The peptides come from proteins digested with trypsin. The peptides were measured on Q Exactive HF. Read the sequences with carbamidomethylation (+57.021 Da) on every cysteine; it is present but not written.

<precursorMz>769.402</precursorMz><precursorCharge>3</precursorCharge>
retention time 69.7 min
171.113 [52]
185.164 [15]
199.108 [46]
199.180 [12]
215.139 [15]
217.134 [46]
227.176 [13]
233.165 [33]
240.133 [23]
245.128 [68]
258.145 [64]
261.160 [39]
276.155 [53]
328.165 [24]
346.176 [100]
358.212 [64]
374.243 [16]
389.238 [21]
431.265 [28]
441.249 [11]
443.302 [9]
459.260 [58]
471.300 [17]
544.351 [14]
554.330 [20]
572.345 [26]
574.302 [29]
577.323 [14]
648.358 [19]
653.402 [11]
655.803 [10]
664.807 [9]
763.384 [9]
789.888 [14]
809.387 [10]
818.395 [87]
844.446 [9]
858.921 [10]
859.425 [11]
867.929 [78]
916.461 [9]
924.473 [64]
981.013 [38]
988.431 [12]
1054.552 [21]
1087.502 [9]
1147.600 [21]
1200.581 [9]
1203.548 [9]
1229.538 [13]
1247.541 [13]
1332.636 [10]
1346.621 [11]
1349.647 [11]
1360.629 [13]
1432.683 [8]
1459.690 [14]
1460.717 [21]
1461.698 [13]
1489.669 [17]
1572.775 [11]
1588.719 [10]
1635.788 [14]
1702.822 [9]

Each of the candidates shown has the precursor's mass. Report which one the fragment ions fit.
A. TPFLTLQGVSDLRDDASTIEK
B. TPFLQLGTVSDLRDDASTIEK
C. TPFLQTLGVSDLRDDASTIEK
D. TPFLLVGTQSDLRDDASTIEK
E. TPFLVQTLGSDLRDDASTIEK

D
Matches (b and y ions) = 14 for A, 14 for B, 14 for C, 19 for D and 14 for E.

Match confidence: 0.99
Peak assignments: {"a2": 171.11, "b2": 199.11, "LL-CO internal": 199.18, "TI internal": 215.14, "PF-CO internal": 217.13, "LL internal": 227.18, "FL-CO internal": 233.17, "PF internal": 245.13, "y2-H2O": 258.15, "FL internal": 261.16, "y2": 276.16, "b3-H2O": 328.17, "b3": 346.18, "PFL internal": 358.21, "FLL internal": 374.24, "y3": 389.24, "a4": 431.27, "b4-H2O": 441.25, "b4": 459.26, "PFLL internal": 471.30, "a5": 544.35, "b5-H2O": 554.33, "b5": 572.35, "y10(2+)": 574.30, "y5": 577.32, "y6": 648.36, "b6-H2O": 653.40, "y7": 763.38, "y14(2+)": 789.89, "y15-H2O(2+)": 809.39, "y15(2+)": 818.40, "y16-H2O(2+)": 858.92, "y16-NH3(2+)": 859.43, "y16(2+)": 867.93, "y17(2+)": 924.47, "y18(2+)": 981.01, "y19(2+)": 1054.55, "y10": 1147.60, "y12-NH3": 1332.64, "y12": 1349.65, "y13-H2O": 1459.69, "y15": 1635.79}